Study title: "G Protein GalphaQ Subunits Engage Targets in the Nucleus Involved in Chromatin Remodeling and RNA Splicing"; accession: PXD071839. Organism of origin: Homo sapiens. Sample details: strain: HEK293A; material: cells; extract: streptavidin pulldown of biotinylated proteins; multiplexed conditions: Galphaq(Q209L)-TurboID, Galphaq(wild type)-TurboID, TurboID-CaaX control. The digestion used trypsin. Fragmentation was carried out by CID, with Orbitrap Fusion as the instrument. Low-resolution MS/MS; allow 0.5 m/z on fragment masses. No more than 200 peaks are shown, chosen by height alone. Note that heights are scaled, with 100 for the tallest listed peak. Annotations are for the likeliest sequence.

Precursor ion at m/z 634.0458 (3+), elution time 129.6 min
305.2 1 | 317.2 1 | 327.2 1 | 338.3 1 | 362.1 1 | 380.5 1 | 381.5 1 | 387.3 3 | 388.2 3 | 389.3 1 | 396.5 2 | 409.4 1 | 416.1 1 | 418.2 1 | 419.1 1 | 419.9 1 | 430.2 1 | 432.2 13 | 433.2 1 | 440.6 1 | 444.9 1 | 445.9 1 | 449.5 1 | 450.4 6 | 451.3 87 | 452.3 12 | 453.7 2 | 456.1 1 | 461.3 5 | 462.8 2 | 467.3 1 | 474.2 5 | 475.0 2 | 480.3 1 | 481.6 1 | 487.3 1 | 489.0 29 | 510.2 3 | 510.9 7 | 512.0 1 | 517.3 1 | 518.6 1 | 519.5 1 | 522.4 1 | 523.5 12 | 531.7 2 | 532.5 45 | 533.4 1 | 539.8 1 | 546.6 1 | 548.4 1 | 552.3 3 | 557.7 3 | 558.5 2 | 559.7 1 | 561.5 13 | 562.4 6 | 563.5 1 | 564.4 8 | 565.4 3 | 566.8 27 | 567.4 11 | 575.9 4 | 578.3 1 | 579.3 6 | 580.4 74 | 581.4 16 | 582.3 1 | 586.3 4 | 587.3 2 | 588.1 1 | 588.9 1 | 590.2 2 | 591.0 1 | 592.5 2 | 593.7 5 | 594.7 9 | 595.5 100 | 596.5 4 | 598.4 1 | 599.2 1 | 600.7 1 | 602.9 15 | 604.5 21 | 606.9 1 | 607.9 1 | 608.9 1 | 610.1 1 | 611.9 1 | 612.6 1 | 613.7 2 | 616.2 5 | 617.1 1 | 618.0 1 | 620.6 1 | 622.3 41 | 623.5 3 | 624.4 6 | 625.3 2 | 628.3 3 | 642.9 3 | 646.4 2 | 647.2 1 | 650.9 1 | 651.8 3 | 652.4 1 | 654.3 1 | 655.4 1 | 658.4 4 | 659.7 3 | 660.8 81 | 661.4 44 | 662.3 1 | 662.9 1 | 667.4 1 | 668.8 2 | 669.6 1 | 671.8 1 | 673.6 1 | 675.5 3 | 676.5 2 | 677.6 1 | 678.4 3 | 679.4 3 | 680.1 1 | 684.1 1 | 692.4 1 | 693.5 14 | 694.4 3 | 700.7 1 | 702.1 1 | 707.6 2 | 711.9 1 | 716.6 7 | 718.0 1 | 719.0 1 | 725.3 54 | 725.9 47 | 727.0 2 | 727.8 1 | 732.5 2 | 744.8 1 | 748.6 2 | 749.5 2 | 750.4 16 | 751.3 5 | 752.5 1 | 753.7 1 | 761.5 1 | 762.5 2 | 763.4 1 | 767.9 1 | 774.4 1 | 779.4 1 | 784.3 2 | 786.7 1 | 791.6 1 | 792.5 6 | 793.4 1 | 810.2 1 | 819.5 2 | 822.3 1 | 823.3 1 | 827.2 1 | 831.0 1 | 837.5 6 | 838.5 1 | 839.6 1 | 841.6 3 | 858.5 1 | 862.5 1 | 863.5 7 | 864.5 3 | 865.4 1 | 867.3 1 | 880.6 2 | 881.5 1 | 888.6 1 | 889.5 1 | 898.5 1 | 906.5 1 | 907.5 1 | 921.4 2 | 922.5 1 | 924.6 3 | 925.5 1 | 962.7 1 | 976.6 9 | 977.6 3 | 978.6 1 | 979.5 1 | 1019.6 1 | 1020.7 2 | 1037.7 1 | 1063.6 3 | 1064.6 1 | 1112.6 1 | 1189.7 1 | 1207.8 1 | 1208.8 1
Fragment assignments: y1+ 451.3; y2+ 580.4; y3+ 693.5; y4+ 750.4; y5+ 837.5; y6+ 924.6; y6++ 462.8; b5+ 792.5; b6+ 863.5; b6++ 432.2; b7+ 976.6; b7++ 489.0; b8+ 1063.6; b8++ 532.5; b9++ 575.9; b10++ 604.5; b11++ 660.8; b12++ 725.3; y3-H2O+ 675.5; b2-H2O+ 461.3; b8-H2O++ 523.5; b9-H2O++ 566.8; b10-H2O++ 595.5; a3+ 564.4; y1+ isotope 452.3; y2+ isotope 581.4; y3+ isotope 694.4; y4+ isotope 751.3; b5+ isotope 793.4; y5+ isotope 838.5; b6+ isotope 864.5; y6+ isotope 925.5; b7+ isotope 977.6; b8+ isotope 1064.6
Proposed sequence: (+304.21)-SSLSIALSSGLEK(+304.21) (prob. 0.99)
Chemical formula: C71[13C]14H148N16[15N]4O27
Mass error: -1.0 ppm
Intensity explained: 62%
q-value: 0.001
Organism: Homo sapiens